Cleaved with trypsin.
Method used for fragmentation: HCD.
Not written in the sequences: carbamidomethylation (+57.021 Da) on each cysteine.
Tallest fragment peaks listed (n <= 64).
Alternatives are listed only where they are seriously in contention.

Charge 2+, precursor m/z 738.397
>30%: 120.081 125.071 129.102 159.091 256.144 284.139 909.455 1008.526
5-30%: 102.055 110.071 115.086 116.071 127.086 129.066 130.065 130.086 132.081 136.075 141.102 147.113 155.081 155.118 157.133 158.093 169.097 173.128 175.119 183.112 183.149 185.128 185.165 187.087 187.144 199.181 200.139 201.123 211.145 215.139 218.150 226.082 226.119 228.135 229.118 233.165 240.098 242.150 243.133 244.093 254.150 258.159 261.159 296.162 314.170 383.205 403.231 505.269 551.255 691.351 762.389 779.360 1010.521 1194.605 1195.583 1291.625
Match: AIPWVFAWTQTR
Certainty: 99%
Lower-ranked matches: none
Mods: none | Molecular formula: C72H102N18O16 | Monoisotopic mass: 1474.7721 Da | Cleavages seen: 8 of 11 | Residues whose order the peaks leave open: A1-I2, T9-T11
Explained peaks: 120.081: imm F, 1008.526: y8, 909.455: y7, 159.091: imm W, 175.119: y1, 157.133: a2, 762.389: y6, 691.351: y5, 383.205: int PWV, 1194.605: y9, 185.128: b2, 505.269: y4, 258.159: y2-H2O, 158.093: y1-NH3